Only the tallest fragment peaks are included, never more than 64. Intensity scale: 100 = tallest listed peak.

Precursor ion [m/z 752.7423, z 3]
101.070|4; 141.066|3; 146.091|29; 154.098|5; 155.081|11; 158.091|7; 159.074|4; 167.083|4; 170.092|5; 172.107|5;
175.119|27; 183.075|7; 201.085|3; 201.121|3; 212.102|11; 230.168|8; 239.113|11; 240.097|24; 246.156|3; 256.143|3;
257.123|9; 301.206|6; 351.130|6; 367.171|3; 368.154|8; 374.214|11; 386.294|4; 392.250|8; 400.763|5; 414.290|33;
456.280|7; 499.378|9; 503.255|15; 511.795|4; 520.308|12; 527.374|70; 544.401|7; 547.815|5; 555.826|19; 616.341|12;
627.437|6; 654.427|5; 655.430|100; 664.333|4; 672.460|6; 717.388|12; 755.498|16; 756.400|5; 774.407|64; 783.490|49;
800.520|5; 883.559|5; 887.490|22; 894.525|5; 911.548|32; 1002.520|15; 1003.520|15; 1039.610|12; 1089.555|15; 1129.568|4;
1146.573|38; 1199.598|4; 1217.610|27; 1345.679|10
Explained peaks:
m/z 175.119: y1 +R
m/z 246.156: y2 +A
m/z 374.214: y4 +GA
m/z 503.255: y5 +E
m/z 616.341: y6 +L
m/z 717.388: y7 +T
m/z 774.407: y8 +G
m/z 887.490: y9 +L
m/z 1002.520: y10 +D
m/z 1089.555: y11 +S
m/z 1146.573: y12 +G
m/z 1217.610: y13 +A
m/z 1345.679: y14 +Q
m/z 301.206: b1 +[TMT6plex]-A
m/z 414.290: b2 +L
m/z 527.374: b3 +L
m/z 655.430: b4 +Q
m/z 783.490: b5 +Q
m/z 911.548: b6 +Q
m/z 1039.610: b7 +Q
m/z 158.091: y1-NH3
m/z 756.400: y8-H2O
m/z 1199.598: y13-H2O
m/z 664.333: y14-H2O++
m/z 894.525: b6-NH3
m/z 386.294: a2
m/z 499.378: a3
m/z 627.437: a4
m/z 755.498: a5
m/z 883.559: a6
m/z 257.123: internal QQ
m/z 101.070: imm. Q
m/z 230.168: intact tag
m/z 1003.520: y10 iso1
Likeliest peptide: [TMT6plex]-ALLQQQQAGSDLGTLEGAAR
Certainty: secure
Mods: a TMT 6/10/11-plex tag on the N-terminus | Calculated monoisotopic mass: 2255.2073 Da | Share of listed intensity explained: 74% | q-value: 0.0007 | Protein match: Uncharacterized protein (HaLaN_21628, A0A699ZWG0) | Precursor neutral mass: 2255.205 Da

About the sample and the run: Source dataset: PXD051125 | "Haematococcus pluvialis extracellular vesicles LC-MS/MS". Experimental condition: organism: Haematococcus pluvialis; material: extracellular vesicles from culture medium; treatment: high light (350 µmol/m2/s) and sodium acetate (45 mM) stress; extract: exosome protein extraction kit, tryptic peptides; method: TMT labelling, HPLC fractionation, LC-MS/MS. The peptides result from digestion with trypsin.